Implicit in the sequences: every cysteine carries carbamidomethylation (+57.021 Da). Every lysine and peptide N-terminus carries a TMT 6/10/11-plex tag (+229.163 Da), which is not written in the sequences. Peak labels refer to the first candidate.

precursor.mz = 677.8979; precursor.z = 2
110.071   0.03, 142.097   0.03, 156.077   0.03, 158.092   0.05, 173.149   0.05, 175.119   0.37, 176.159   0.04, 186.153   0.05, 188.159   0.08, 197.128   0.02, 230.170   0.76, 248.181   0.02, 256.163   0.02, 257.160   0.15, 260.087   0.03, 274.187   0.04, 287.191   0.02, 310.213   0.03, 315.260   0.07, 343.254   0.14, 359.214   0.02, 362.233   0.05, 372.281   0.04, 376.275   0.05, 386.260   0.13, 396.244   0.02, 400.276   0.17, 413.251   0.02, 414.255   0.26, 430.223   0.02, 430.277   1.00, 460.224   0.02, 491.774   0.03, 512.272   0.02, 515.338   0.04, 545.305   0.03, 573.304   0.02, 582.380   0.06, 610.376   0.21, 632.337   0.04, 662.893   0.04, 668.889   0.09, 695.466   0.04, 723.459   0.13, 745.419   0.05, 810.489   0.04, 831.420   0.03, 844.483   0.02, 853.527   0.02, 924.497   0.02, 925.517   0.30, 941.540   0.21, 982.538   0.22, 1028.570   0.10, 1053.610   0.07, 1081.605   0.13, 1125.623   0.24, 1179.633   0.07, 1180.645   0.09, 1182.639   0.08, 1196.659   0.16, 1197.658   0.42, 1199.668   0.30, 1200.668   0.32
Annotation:
175.119,y1 +R
274.187,y2 +V
430.277,y4 +GV
545.305,y5 +D
632.337,y6 +S
745.419,y7 +L
844.483,y8 +V
941.540,y9 +P
1028.570,y10 +S
414.255,b2 +PS
610.376,b4 +PV
723.459,b5 +L
810.489,b6 +S
925.517,b7 +D
982.538,b8 +G
1081.605,b9 +V
158.092,y1-NH3
257.160,y2-NH3
413.251,y4-NH3
396.244,b2-H2O
386.260,a2
582.380,a4
695.466,a5
1053.610,a9
668.889,parent-H2O++
197.128,int(PV)
256.163,int(GVV)
260.087,int(SDG)
310.213,int(PVL)
512.272,int(PVLSD)
230.170,cleaved tag
Call: PSPVLSDGVVR (confident)
PTMs: only the fixed ones; Intensity explained: 62%; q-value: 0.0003; Species: Mus musculus; Measured neutral mass: 1353.781 Da

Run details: Species listed for the study: Homo sapiens and Mus musculus. Sample conditions: method: TMT isobaric labelling, high pH reversed-phase fractionation, nanoLC-MS/MS DDA; fraction: fraction 10. The protease here was trypsin. Peptides were fragmented with HCD.